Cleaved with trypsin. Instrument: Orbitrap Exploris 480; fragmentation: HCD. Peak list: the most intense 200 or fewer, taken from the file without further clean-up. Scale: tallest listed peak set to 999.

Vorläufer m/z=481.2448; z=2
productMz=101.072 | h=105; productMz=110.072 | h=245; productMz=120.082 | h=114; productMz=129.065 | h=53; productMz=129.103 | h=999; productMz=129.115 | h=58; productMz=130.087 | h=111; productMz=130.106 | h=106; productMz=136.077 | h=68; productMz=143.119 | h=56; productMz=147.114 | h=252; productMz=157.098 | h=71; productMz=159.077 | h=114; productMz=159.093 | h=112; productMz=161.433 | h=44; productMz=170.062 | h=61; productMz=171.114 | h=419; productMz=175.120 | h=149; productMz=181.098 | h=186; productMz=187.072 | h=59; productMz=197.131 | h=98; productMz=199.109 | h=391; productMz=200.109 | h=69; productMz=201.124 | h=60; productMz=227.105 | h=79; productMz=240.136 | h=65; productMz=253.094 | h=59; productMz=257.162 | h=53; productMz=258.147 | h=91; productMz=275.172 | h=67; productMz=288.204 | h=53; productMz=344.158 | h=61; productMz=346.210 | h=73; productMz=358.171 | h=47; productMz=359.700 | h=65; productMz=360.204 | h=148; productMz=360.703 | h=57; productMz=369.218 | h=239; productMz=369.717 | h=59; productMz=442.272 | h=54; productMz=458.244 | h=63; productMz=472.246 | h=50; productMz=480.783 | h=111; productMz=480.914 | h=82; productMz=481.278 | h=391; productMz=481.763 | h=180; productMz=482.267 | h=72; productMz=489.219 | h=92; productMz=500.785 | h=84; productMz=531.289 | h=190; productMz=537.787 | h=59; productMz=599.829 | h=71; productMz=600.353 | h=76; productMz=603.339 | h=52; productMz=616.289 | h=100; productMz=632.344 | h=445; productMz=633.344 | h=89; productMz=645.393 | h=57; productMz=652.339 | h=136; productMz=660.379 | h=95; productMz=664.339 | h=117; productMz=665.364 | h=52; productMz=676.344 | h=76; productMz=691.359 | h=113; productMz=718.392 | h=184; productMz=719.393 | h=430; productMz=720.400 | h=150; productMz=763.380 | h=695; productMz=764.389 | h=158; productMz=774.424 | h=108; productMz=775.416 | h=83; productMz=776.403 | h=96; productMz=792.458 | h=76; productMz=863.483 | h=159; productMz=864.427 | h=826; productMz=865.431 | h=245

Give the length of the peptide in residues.
It contains 9 residues.

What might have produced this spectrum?
  PTMTANAQK: 99%

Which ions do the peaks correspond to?
147.114 y1 +K, 275.172 y2 +Q, 346.210 y3 +A, 531.289 y5 +AN, 632.344 y6 +T, 763.380 y7 +M, 864.427 y8 +T, 199.109 b2 +PT, 129.103 y1-H2O, 130.087 y1-NH3, 257.162 y2-H2O, 258.147 y2-NH3, 181.098 b2-H2O, 171.114 a2, 472.246 precursor-H2O++, 358.171 int TANA, 101.072 Q immonium, 130.106 y1-H2O isotope, 633.344 y6 isotope, 764.389 y7 isotope, 865.431 y8 isotope

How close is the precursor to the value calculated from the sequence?
Theoretical m/z = 481.2422, thus error = +5.4 ppm.

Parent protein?
L-threonine dehydrogenase (C3Y92_07540, A0A4P6HJ25, Solidesulfovibrio carbinolicus), residues 361 to 369.

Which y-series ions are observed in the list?
y1, y2, y3, y5, y6, y7 and y8.